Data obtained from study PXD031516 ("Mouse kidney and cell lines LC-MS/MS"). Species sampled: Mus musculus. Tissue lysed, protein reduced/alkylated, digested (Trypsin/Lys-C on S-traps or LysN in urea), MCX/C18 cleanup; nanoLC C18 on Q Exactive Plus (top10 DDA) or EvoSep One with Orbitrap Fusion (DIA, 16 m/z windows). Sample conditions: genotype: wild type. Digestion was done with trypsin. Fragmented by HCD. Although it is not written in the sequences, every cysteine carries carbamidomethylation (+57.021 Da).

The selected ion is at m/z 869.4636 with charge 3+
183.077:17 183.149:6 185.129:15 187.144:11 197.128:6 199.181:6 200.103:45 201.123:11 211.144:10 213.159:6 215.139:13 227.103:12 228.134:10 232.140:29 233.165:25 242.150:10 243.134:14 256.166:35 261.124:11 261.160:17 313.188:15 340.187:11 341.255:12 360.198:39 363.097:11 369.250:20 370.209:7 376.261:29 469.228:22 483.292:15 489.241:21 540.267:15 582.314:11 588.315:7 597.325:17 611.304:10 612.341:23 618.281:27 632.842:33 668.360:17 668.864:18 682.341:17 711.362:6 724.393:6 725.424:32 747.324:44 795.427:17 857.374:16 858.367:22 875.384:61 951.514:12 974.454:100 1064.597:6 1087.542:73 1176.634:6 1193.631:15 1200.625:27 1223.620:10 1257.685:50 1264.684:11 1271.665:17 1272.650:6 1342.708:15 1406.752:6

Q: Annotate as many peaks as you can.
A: b2-NH3 (183.077); int. LP-CO (183.149); int. AL (185.129); b2 (200.103); int. LP (211.144); int. LV (213.159); int. LE-CO (215.139); int. PE (227.103); int. VQ (228.134); y2 (232.140); int. QL (242.150); int. LE (243.134); int. AAL (256.166); b3 (313.188); int. ELP (340.187); y4 (360.198); int. AALL (369.250); b4 (370.209); int. ELPE (469.228); b5 (483.292); y5 (489.241); int. PELEA (540.267); int. PELEAA (611.304); b6 (612.341); y6 (618.281); b7 (725.424); y7 (747.324); y8-H2O (857.374); y8-NH3 (858.367); y8 (875.384); b9 (951.514); y9 (974.454); b10 (1064.597); y10 (1087.542); b11-NH3 (1176.634); b11 (1193.631); y11 (1200.625); b12 (1264.684); y12 (1271.665); y13 (1342.708); b14 (1406.752)

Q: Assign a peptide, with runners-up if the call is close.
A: AQLGLELPELEAAALLVQEEEGAGR, 99%

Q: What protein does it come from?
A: Protein SHQ1 homolog (Shq1, Q7TMX5), residues 415 to 439.

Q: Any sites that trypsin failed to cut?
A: No missed cleavages.

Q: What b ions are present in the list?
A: b2, b3, b4, b5, b6, b7, b9, b10, b11, b12 and b14.

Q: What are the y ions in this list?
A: y2, y4, y5, y6, y7, y8, y9, y10, y11, y12 and y13.